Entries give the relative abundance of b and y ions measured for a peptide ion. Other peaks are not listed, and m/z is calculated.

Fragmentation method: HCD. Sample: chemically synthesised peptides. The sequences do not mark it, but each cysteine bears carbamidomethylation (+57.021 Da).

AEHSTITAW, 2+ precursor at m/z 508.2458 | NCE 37
205.097 ... 1.000 (y1)
276.134 ... 0.250 (y2)
338.146 ... 0.417 (b3)
425.178 ... 0.222 (b4)
526.226 ... 0.222 (b5)
639.310 ... 0.083 (b6)
740.357 ... 0.028 (b7)

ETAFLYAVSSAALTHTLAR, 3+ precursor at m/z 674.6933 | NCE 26
175.119 ... 0.020 (y1)
231.098 ... 0.060 (b2)
246.156 ... 0.020 (y2)
302.135 ... 0.090 (b3)
359.240 ... 0.010 (y3)
441.761 ... 0.020 (y8^2)
449.203 ... 0.050 (b4)
460.288 ... 0.030 (y4)
477.280 ... 0.020 (y9^2)
520.796 ... 0.060 (y10^2)
562.287 ... 0.040 (b5)
564.312 ... 0.240 (y11^2)
597.347 ... 0.070 (y5)
613.846 ... 0.290 (y12^2)
649.365 ... 0.560 (y13^2)
698.394 ... 0.110 (y6)
725.350 ... 0.010 (b6)
730.896 ... 1.000 (y14^2)
787.438 ... 0.450 (y15^2)
811.478 ... 0.070 (y7)
860.973 ... 0.170 (y16^2)
882.516 ... 0.080 (y8)
896.491 ... 0.160 (y17^2)
953.553 ... 0.050 (y9)
1040.585 ... 0.050 (y10)
1127.617 ... 0.110 (y11)
1226.685 ... 0.020 (y12)
1297.722 ... 0.010 (y13)

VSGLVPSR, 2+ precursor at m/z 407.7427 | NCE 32
175.119 ... 0.120 (y1)
187.108 ... 0.220 (b2)
229.640 ... 0.010 (y4^2)
244.129 ... 0.090 (b3)
262.151 ... 0.010 (y2)
357.213 ... 0.080 (b4)
359.204 ... 0.690 (y3)
458.272 ... 0.400 (y4)
571.356 ... 0.100 (y5)
628.378 ... 0.930 (y6)
715.410 ... 1.000 (y7)

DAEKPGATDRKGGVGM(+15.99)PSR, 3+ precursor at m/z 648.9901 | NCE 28
316.114 ... 0.059 (b3)
751.381 ... 1.000 (y15^2)

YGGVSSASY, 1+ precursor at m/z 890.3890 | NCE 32
182.081 ... 0.150 (y1)
221.092 ... 0.230 (b2)
269.113 ... 0.500 (y2)
278.114 ... 1.000 (b3)
340.150 ... 0.100 (y3)
377.182 ... 0.240 (b4)
427.182 ... 0.040 (y4)
464.214 ... 0.190 (b5)
514.214 ... 0.090 (y5)
551.246 ... 0.060 (b6)
622.283 ... 0.080 (b7)
709.315 ... 0.060 (b8)

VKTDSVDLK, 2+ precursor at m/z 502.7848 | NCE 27
147.113 ... 0.070 (y1)
228.171 ... 0.270 (b2)
260.197 ... 0.420 (y2)
329.218 ... 0.030 (b3)
375.224 ... 0.030 (y3)
444.245 ... 0.050 (b4)
453.251 ... 0.370 (y8^2)
561.324 ... 0.080 (y5)
676.351 ... 0.100 (y6)
745.373 ... 0.230 (b7)
777.399 ... 1.000 (y7)
858.457 ... 0.030 (b8)
905.494 ... 0.050 (y8)

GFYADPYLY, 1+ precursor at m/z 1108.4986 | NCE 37
182.081 ... 0.270 (y1)
205.097 ... 0.680 (b2)
295.165 ... 0.560 (y2)
368.160 ... 1.000 (b3)
439.198 ... 0.180 (b4)
458.229 ... 0.100 (y3)
554.225 ... 0.100 (b5)
555.281 ... 0.200 (y4)
651.277 ... 0.100 (b6)
741.345 ... 0.030 (y6)
814.341 ... 0.060 (b7)

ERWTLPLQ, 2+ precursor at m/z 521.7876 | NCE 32
147.076 ... 0.920 (y1)
260.160 ... 0.120 (y2)
286.151 ... 0.100 (b2)
357.213 ... 0.350 (y3)
573.278 ... 0.170 (b4)
686.362 ... 1.000 (b5)
783.415 ... 0.070 (b6)
896.499 ... 0.620 (b7)

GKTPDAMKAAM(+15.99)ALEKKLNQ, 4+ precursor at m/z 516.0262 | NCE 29
147.076 ... 0.206 (y1)
186.124 ... 0.413 (b2)
261.119 ... 0.032 (y2)
287.171 ... 0.127 (b3)
315.700 ... 0.016 (y5^2)
373.516 ... 0.032 (b11^3)
454.259 ... 0.048 (y12^3)
472.282 ... 0.016 (y8^2)
486.253 ... 0.048 (b10^2)
497.939 ... 0.016 (y13^3)
499.251 ... 0.063 (b5)
521.618 ... 0.238 (y14^3)
545.800 ... 0.016 (y9^2)
559.770 ... 0.048 (b11^2)
559.960 ... 0.048 (y15^3)
563.301 ... 0.032 (b16^3)
570.288 ... 0.032 (b6)
581.318 ... 0.063 (y10^2)
592.311 ... 0.667 (y16^3)
595.289 ... 0.111 (b12^2)
616.837 ... 0.190 (y11^2)
625.994 ... 1.000 (y17^3)
630.393 ... 0.079 (y5)
639.010 ... 0.032 (b18^3)
680.884 ... 0.143 (y12^2)
701.329 ... 0.032 (b7)
746.405 ... 0.048 (y13^2)
759.436 ... 0.095 (y6)
781.923 ... 0.032 (y14^2)
839.437 ... 0.063 (y15^2)
872.520 ... 0.016 (y7)

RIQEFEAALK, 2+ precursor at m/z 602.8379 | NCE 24
147.113 ... 0.920 (y1)
260.197 ... 0.610 (y2)
331.234 ... 0.210 (y3)
402.206 ... 0.120 (b6^2)
402.271 ... 0.550 (y4)
437.725 ... 0.460 (b7^2)
473.243 ... 0.460 (b8^2)
527.294 ... 0.160 (b4)
529.785 ... 0.080 (b9^2)
531.314 ... 0.050 (y5)
674.362 ... 0.050 (b5)
678.382 ... 0.110 (y6)
803.405 ... 0.390 (b6)
874.442 ... 0.330 (b7)
945.479 ... 1.000 (b8)
1048.567 ... 0.040 (y9)
1058.563 ... 0.960 (b9)

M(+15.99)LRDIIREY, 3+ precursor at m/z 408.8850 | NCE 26
182.081 ... 0.270 (y1)
266.631 ... 0.130 (b4^2)
290.658 ... 0.060 (y4^2)
457.766 ... 0.090 (b7^2)
467.225 ... 0.760 (y3)
482.764 ... 0.330 (y7^2)
522.287 ... 0.110 (b8^2)
532.255 ... 0.200 (b4)
539.306 ... 0.500 (y8^2)
580.309 ... 1.000 (y4)
645.339 ... 0.200 (b5)
693.393 ... 0.090 (y5)
808.420 ... 0.040 (y6)

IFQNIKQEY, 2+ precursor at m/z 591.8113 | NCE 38
182.081 ... 1.000 (y1)
261.160 ... 0.430 (b2)
311.124 ... 0.030 (y2)
389.218 ... 0.170 (b3)
439.182 ... 0.120 (y3)
503.261 ... 0.270 (b4)
567.277 ... 0.550 (y4)
616.345 ... 0.060 (b5)
680.361 ... 0.090 (y5)
794.404 ... 0.100 (y6)
872.499 ... 0.030 (b7)
922.463 ... 0.030 (y7)
1001.541 ... 0.020 (b8)
1069.531 ... 0.030 (y8)

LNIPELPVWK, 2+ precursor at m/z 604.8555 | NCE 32
147.113 ... 0.020 (y1)
228.134 ... 1.000 (b2)
333.192 ... 0.080 (y2)
341.218 ... 0.050 (b3)
434.750 ... 0.240 (y7^2)
491.292 ... 0.020 (y8^2)
529.313 ... 0.320 (y4)
642.397 ... 0.110 (y5)
771.440 ... 0.060 (y6)
868.493 ... 0.840 (y7)
981.577 ... 0.070 (y8)
1095.620 ... 0.010 (y9)